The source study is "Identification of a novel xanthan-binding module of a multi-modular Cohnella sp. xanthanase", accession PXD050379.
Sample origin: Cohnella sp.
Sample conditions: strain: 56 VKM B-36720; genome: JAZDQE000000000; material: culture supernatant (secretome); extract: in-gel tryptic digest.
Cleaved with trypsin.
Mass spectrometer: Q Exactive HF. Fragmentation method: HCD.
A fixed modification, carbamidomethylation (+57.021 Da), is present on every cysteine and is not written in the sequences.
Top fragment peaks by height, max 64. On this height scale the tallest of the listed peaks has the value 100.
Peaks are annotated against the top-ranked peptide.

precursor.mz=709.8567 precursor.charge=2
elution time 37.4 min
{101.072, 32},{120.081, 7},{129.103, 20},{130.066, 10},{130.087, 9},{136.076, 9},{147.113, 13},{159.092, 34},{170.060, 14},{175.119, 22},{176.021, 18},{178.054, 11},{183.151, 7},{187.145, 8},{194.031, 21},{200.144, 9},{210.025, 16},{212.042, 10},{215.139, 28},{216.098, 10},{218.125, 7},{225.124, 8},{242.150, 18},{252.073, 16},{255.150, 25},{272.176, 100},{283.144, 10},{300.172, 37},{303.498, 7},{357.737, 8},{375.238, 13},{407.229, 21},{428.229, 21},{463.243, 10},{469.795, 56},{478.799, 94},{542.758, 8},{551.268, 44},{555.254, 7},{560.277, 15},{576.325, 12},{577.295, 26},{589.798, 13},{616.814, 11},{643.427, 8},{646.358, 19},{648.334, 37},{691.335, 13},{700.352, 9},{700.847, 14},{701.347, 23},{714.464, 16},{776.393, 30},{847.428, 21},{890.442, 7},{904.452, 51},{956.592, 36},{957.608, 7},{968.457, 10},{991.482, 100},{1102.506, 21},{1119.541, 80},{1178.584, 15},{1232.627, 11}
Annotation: y1 +R = 175.119, y3 +TV = 375.238, y5 +SD = 577.295, y6 +A = 648.334, y7 +Q = 776.393, y8 +A = 847.428, y9 +G = 904.452, y10 +S = 991.482, y11 +Q = 1119.541, y11++ = 560.277, y12 +L = 1232.627, y12++ = 616.814, b2 +WL = 300.172, b3 +Q = 428.229, y11-NH3 = 1102.506, y11-H2O++ = 551.268, b5-NH3 = 555.254, a2 = 272.176, prec-H2O++ = 700.847, prec-NH3++ = 701.347, int(QS) = 216.098, int(LQ) = 242.150, imm(Q) = 101.072, imm(W) = 159.092
Shortlist:
1. WLQSGAQASDTVR: secure
PTMs: none | Molecular formula: C60H95N19O21 | Precursor mass error: +2.7 ppm | Share of listed intensity explained: 55% | Bonds covered: 10 of 12 | Protein match: Small ribosomal subunit protein bS16 (rpsP, A0ABT6THE4) | Residues whose order the peaks leave open: S9-D10, T11-V12